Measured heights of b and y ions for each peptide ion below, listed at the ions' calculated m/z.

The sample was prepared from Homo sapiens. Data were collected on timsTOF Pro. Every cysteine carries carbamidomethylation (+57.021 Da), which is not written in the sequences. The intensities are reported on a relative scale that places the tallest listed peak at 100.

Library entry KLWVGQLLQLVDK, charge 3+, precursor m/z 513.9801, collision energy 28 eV
474.292 <70.5> [y4+]
527.334 <35.3> [b4+]
584.355 <47.5> [b5+]
602.351 <71.9> [y5+]
712.414 <100.0> [b6+]
715.435 <90.6> [y6+]
825.498 <43.9> [b7+]
828.519 <59.0> [y7+]
938.582 <41.0> [b8+]
1013.599 <7.2> [y9+]

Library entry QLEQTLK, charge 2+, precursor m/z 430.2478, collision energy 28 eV
361.245 <83.6> [y3+]
371.193 <62.1> [b3+]
489.303 <63.8> [y4+]
618.346 <65.5> [y5+]
731.430 <100.0> [y6+]

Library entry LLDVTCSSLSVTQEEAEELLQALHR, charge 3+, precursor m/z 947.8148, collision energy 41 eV
312.178 <50.5> [y2+]
342.202 <100.0> [b3+]
425.262 <42.0> [y3+]
441.271 <45.2> [b4+]
496.299 <42.0> [y4+]
542.318 <70.2> [b5+]
554.809 <4.8> [y9++]
590.328 <75.0> [y10++]
624.358 <52.6> [y5+]
702.349 <48.9> [b6+]
719.370 <56.4> [y12++]
737.442 <14.9> [y6+]
783.400 <62.3> [y13++]
789.381 <66.5> [b7+]
833.923 <48.9> [y14++]
850.526 <45.8> [y7+]
876.413 <31.9> [b8+]
883.458 <44.7> [y15++]
926.974 <51.6> [y16++]
979.568 <51.1> [y8+]
983.516 <57.5> [y17++]
989.497 <55.9> [b9+]
1027.032 <34.6> [y18++]
1070.548 <50.0> [y19++]
1108.611 <27.7> [y9+]
1150.563 <67.0> [y20++]
1179.648 <17.0> [y10+]
1201.087 <45.8> [y21++]
1250.621 <40.4> [y22++]
1276.645 <24.5> [b12+]
1308.135 <36.7> [y23++]
1308.691 <46.8> [y11+]
1437.733 <27.7> [y12+]

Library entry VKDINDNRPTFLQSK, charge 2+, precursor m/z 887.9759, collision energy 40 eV
362.203 <93.4> [y3+]
456.282 <71.4> [b4+]
475.287 <100.0> [y4+]
570.325 <97.8> [b5+]
622.356 <14.3> [y5+]
685.352 <72.5> [b6+]
820.456 <94.5> [y7+]
955.496 <86.8> [b8+]
976.557 <98.9> [y8+]
1090.600 <13.2> [y9+]
1413.749 <62.6> [b12+]
1541.807 <60.4> [b13+]